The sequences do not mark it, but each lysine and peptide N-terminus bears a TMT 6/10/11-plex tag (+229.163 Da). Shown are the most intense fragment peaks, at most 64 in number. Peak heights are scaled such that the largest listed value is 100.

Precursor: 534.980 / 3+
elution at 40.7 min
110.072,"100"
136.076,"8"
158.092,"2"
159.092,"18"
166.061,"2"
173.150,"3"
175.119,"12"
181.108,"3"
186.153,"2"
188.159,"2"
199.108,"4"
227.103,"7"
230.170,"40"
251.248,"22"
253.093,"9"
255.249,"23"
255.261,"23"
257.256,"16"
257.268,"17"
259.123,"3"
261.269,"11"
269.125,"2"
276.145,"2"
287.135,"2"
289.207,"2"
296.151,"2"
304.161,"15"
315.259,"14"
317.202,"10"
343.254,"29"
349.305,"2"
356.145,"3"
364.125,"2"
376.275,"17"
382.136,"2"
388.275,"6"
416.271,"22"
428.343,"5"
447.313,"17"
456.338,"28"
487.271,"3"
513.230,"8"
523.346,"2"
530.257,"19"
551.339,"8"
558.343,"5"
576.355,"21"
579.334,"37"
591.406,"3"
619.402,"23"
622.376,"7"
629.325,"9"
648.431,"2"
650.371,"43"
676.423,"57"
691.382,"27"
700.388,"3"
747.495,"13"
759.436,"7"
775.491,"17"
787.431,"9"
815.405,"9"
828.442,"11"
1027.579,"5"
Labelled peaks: 376.275 (y1) | 447.313 (y2) | 576.355 (y3) | 691.382 (y4) | 828.442 (y5) | 343.254 (b1) | 456.338 (b2) | 619.402 (b3) | 676.423 (b4) | 775.491 (b5) | 1027.579 (b7) | 558.343 (y3-H2O) | 315.259 (a1) | 428.343 (a2) | 591.406 (a3) | 648.431 (a4) | 747.495 (a5) | 253.093 (int(HD)) | 364.125 (int(HDE-H2O)) | 382.136 (int(HDE)) | 110.072 (imm. H) | 136.076 (imm. Y) | 230.170 (whole tag)
Candidates, best first:
  IIYGVHDEAK [confident, 99%]
Mods: only the fixed ones; Theoretical neutral mass: 1601.9183 Da; Bonds covered: 9 of 9; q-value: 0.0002; Taxon: Pisum sativum
Probably mixed in: SVYAHWVPEER [z=3] - 175.119 (y1) | 304.161 (y2) | 416.271 (b2) | 530.257 (y4) | 579.334 (b3) | 629.325 (y5) | 650.371 (b4) | 787.431 (b5) | 815.405 (y6)

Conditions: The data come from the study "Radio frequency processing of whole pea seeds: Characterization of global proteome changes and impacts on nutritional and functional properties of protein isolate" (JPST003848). The sample originates from Lathyrus oleraceus subsp. oleraceus. Sample details: material: seed protein isolate. The peptides come from proteins digested with trypsin. Instrument = Q Exactive.